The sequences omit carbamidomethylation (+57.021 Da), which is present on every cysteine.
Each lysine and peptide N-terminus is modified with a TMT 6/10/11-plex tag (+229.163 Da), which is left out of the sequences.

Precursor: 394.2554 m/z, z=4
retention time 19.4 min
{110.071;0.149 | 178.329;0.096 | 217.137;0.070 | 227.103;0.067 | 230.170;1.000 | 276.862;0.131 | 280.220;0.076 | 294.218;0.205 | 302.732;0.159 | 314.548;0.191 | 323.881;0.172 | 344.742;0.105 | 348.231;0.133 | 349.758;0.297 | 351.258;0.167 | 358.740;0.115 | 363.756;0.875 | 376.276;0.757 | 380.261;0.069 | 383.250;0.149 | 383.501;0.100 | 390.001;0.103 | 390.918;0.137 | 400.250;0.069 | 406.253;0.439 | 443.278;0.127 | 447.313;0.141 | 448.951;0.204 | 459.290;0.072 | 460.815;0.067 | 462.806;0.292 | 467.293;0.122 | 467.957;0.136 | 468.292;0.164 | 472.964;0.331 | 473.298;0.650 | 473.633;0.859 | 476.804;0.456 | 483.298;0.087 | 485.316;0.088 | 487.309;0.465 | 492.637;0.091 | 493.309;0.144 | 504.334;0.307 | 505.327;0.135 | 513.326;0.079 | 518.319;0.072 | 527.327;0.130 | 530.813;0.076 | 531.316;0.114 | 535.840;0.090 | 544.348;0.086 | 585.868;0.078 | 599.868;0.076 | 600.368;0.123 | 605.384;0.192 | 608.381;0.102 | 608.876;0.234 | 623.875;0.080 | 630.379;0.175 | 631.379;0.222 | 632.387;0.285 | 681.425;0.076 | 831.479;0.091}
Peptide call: KRPETQK - 0.99
Molecular formula: C61[13C]12H127N16[15N]3O18; Mass error: +0.3 ppm; Explained intensity: 39%; Bond coverage: 5 of 6; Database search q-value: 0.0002; Protein: DNA damage-binding protein 2 (DDB2, Q92466); Location: 5-11; Protein's organism: Homo sapiens; Precursor neutral mass: 1572.992 Da; Residues the ladder does not order: P3-E4
Peak identities:
cleaved tag	230.170
b1++	294.218
b4+++	323.881
b2-NH3++	363.756
y1+	376.276
precursor-NH3++++	390.001
b6+++	400.250
b4-NH3++	476.804
b4++	485.316
y2-NH3+	487.309
y2+	504.334
b5-NH3++	527.327
b5++	535.840
b6++	599.868
y3+	605.384
y5+	831.479

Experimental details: The specimen is from Homo sapiens. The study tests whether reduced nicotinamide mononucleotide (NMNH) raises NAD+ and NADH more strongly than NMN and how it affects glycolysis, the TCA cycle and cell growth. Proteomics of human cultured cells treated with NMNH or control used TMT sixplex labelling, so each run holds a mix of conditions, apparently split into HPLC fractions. Conditions of this sample: material: cultured cells. Digestion was done with trypsin. Spectra from Orbitrap Fusion Lumos, fragmentation method HCD.